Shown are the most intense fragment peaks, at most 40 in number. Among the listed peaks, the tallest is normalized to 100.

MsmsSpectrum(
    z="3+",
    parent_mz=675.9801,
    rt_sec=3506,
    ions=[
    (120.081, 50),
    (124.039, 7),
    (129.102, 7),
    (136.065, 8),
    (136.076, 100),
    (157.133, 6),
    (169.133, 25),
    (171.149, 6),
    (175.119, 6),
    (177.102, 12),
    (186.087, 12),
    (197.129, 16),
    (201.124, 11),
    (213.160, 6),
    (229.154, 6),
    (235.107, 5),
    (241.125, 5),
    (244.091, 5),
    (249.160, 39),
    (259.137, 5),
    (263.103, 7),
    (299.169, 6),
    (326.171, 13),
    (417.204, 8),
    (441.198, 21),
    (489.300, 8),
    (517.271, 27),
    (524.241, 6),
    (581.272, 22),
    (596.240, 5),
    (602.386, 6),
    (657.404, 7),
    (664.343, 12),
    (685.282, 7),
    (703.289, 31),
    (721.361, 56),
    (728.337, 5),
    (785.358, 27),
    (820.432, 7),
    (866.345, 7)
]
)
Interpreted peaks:
175.119 y_1 +R
581.272 y_5
728.337 y_6 +F
785.358 y_7 +G
259.137 y_2-NH3
517.271 y_5-CH4SO
664.343 y_6-CH4SO
721.361 y_7-CH4SO
820.432 y_8-CH4SO
249.160 a_2
169.133 int PV-CO
197.129 int PV
235.107 int DF-CO
263.103 int DF
326.171 int PVE
441.198 int PVED
703.289 int PVEDFD
120.081 imm F
136.076 imm Y
Likeliest peptide: YIPVEDFDYVGFGTM(ox)TR - fairly high
Modifications: oxidation on M15
Molecular formula: C93H132N20O29S
Mass error: -0.3 ppm
Intensity explained: 76%
Backbone bonds with an ion: 4 of 16
Observed mass: 2024.918 Da
Order taken from the database: Y1-V10, G13-T16

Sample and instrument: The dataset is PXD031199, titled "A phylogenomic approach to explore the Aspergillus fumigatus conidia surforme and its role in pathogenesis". The protease here was trypsin. Instrument of acquisition: Q Exactive HF.